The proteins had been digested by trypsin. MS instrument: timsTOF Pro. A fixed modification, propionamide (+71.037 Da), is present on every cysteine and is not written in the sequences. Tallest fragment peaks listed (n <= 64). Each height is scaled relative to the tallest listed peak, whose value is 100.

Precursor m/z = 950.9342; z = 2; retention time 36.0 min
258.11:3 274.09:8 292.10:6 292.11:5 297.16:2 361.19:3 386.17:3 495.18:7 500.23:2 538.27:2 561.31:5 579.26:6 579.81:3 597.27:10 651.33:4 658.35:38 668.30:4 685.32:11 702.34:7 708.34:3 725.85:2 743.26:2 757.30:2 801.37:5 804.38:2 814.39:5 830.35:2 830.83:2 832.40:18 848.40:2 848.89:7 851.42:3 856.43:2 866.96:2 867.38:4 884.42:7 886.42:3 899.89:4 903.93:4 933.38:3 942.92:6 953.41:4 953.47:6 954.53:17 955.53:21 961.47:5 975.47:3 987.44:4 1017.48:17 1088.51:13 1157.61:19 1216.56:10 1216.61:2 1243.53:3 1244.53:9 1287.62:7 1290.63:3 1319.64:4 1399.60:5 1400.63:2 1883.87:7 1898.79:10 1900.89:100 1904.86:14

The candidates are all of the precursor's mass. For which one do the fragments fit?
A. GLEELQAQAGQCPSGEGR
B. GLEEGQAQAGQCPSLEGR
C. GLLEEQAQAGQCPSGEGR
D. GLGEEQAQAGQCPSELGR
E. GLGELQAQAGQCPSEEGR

The answer is B. Totals of matched b and y ions: 2 for A, 13 for B, 1 for C, 11 for D and 1 for E.

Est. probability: 90%
Marked peaks:
361.19: y3
561.31: y5
658.35: y6
832.40: y7
1017.48: y9
1088.51: y10
1216.56: y11
1287.62: y12
708.34: y13++
801.37: y15++
685.32: b7
884.42: b9
1243.53: b12
814.39: y7-H2O
500.23: y9-H2O++
668.30: b7-NH3
867.38: b9-NH3
1900.89: precursor
386.17: int EGQA